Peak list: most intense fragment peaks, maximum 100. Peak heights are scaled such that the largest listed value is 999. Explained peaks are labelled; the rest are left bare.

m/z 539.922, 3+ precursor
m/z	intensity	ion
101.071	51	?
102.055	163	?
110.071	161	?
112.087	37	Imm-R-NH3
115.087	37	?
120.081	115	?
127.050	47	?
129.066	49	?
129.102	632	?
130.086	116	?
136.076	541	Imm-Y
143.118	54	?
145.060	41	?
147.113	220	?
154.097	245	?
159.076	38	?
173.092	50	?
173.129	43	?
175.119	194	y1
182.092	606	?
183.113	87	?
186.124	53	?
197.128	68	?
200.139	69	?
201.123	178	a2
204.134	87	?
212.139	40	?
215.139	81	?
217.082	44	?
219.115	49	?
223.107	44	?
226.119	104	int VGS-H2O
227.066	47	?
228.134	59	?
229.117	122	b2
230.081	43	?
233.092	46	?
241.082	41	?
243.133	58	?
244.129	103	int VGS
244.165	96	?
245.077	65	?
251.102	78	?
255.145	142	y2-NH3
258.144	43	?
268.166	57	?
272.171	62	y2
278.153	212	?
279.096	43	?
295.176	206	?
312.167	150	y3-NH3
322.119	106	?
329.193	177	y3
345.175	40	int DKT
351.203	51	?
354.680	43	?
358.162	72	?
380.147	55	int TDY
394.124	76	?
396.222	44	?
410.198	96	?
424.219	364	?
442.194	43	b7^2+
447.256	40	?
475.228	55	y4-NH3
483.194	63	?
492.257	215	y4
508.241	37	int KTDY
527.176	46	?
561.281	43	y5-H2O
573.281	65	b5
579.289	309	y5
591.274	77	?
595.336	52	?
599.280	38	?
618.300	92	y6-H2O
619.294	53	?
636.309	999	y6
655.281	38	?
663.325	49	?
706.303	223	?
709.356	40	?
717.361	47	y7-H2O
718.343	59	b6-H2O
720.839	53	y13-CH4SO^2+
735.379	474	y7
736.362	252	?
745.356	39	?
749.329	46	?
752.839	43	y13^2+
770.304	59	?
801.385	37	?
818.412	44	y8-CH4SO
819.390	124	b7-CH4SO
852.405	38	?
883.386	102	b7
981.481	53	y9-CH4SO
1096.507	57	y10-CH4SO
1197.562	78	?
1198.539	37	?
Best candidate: IDKTDYM(+15.99)VGSYGPR
Certainty: near certain, 99%
Formula: C70H108N18O24S
Calculated mass: 1616.7505 Da
Bonds covered: 10 of 13
From protein: Rho GDP-dissociation inhibitor 1 (ARHGDIA, P52565)
Location: 139-152
Protein's organism: Homo sapiens
Measured neutral mass: 1616.744 Da
Residues whose order the peaks leave open: K3-D5, Y6-M7

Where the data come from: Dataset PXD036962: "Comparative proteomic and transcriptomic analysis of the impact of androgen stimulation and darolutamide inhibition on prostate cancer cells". The biological source of the sample is Homo sapiens. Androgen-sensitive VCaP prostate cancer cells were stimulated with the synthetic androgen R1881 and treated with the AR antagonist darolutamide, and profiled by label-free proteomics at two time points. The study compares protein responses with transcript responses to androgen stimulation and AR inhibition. Sample conditions: strain: VCaP; material: prostate cancer cell line. The proteins were cleaved with trypsin. Run on Q Exactive Plus, fragmented with HCD.